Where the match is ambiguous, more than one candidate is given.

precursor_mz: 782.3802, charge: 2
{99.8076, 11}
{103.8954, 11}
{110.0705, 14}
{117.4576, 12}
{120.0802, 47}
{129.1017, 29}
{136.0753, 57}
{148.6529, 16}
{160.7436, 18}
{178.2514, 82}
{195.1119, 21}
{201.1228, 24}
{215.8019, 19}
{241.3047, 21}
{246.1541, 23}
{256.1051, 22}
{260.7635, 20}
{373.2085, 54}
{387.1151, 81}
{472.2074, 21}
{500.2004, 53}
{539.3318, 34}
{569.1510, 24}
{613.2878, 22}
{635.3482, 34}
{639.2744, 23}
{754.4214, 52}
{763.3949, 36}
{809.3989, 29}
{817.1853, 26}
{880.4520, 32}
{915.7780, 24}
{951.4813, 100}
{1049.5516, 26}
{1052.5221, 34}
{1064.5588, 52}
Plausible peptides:
  [Formyl]-EDNLIASGYLSPEK: tentative, 40%
Precursor neutral mass: 1562.746 Da
Annotation:
y(1)-H2O+ 129.1017
imm Y 136.0753
y(3)+ 373.2085
b(3)+ 387.1151
a(4)+ 472.2074
b(4)+ 500.2004
b(5)+ 613.2878
y(8)+ 880.4520
y(9)+ 951.4813
y(10)+ 1064.5588

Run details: Recorded for this sample: organism: Saccharomyces cerevisiae. Proteins were digested with trypsin. Fragmentation: HCD.